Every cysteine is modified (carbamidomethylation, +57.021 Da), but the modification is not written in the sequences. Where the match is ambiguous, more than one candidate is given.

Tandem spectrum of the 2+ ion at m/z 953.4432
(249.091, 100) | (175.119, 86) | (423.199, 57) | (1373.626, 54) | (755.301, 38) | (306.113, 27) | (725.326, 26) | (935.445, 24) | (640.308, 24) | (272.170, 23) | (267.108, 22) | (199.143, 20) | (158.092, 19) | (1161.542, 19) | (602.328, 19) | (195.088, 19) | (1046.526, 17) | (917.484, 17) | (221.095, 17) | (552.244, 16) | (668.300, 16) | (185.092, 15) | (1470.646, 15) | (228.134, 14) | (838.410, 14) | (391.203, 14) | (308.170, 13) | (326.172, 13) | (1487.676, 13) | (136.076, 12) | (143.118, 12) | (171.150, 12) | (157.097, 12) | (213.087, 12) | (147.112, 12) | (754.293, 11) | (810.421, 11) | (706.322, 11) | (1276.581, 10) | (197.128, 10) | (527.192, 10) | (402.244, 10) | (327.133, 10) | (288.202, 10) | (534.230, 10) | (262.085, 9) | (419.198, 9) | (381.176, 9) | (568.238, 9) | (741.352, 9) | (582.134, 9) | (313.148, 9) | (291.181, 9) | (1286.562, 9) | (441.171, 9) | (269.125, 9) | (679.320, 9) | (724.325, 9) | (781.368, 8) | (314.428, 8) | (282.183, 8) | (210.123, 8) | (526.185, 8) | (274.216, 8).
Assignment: M(+15.99)TGINPDDEMAIAENLR
Confidence in the match: high, 99%
Alternative assignments: none
Molecular formula: C77H128N22O30S2; Precursor error: +5.8 ppm; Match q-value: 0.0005; Precursor neutral mass: 1904.872 Da; Order not shown by the fragments: M1-T2, M10-I12, A13-E14
Annotation: y1-NH3 at 158.09 | y1 at 175.12 | b2-CH4SO at 185.09 | int(PD) at 213.09 | a2 at 221.10 | int(IN) at 228.13 | b2 at 249.09 | y2 at 288.20 | b3 at 306.11 | a4 at 391.20 | y3 at 402.24 | b4 at 419.20 | y5 at 602.33 | y8 at 917.48 | y9 at 1046.53 | y10 at 1161.54 | y11 at 1276.58 | b12-H2O at 1286.56 | y12 at 1373.63 | y13-NH3 at 1470.65 | y13 at 1487.68

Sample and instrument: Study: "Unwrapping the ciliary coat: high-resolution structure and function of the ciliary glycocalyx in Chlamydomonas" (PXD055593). Sample: Chlamydomonas reinhardtii. Experimental condition: strain: M32; genotype: wild type; material: isolated cilia. Protein cleavage by trypsin. Spectra from Q Exactive HF, fragmentation method HCD.